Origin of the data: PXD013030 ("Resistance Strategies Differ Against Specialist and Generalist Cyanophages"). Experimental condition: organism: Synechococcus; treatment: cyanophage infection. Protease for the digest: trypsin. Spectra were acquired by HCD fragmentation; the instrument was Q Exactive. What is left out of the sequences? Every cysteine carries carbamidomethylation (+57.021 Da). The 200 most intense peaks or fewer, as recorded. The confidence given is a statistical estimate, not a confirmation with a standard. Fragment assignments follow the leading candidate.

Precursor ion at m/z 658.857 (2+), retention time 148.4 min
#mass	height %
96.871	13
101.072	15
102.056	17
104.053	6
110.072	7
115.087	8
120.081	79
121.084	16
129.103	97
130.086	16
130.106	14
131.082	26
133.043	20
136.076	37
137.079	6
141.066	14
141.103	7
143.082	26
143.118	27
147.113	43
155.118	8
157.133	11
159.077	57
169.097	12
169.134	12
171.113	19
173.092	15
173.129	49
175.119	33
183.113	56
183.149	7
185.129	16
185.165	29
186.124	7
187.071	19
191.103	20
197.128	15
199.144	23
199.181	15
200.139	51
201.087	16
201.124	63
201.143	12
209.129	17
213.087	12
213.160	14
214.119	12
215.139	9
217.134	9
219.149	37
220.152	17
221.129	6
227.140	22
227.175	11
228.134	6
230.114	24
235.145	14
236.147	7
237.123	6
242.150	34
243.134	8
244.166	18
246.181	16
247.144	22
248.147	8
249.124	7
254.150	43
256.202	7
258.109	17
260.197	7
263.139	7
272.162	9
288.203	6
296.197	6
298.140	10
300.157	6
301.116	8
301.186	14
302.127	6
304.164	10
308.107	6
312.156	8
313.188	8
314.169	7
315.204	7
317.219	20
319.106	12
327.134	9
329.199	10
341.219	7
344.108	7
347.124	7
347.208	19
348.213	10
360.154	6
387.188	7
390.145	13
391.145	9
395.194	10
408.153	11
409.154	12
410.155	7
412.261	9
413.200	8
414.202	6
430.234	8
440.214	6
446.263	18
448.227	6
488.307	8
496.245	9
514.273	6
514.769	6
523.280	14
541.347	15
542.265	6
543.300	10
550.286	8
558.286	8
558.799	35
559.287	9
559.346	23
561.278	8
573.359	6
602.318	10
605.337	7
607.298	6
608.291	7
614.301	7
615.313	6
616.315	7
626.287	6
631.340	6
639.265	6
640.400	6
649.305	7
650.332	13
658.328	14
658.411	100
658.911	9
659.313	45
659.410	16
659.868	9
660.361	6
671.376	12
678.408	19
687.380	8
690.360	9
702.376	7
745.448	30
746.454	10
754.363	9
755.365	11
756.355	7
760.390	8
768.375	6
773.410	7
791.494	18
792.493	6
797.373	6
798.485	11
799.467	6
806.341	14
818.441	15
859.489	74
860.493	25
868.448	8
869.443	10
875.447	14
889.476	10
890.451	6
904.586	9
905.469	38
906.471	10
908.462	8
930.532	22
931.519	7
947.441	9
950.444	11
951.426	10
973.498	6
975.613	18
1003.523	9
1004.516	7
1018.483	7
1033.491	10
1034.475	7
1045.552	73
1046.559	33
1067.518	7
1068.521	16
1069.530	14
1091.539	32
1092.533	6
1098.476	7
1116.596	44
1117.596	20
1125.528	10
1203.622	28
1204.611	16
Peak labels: 102.056: immonium E | 129.103: y1-H2O | 130.086: y1-NH3 | 130.106: y1-H2O 13C | 147.113: y1 | 173.129: a2 | 183.113: b2-H2O | 201.124: b2 | 244.166: a3 | 246.181: y2 | 254.150: b3-H2O | 258.109: internal AN[Deamidated]A | 272.162: b3 | 300.157: internal EAV | 301.116: internal N[Deamidated]AN | 314.169: internal LEA | 317.219: y3 | 387.188: b4 | 440.214: b5-H2O | 446.263: y4 | 514.273: y10-H2O^2+ | 514.769: y10-NH3^2+ | 523.280: y10^2+ | 550.286: y11-NH3^2+ | 558.799: y11^2+ | 559.346: y5 | 602.318: y12^2+ | 640.400: y6-H2O | 745.448: y7 | 746.454: y7 13C | 859.489: y8 | 860.493: y8 13C | 930.532: y9 | 1045.552: y10 | 1046.559: y10 13C | 1116.596: y11 | 1117.596: y11 13C | 1203.622: y12
Sequence: LSAN[Deamidated]ANSVLEAVK
Confidence in the match: confident, 99%
Molecular formula: C56H97N15O21; Monoisotopic mass: 1315.6983 Da; Share of listed intensity explained: 32%; Backbone bonds with an ion: 11 of 12; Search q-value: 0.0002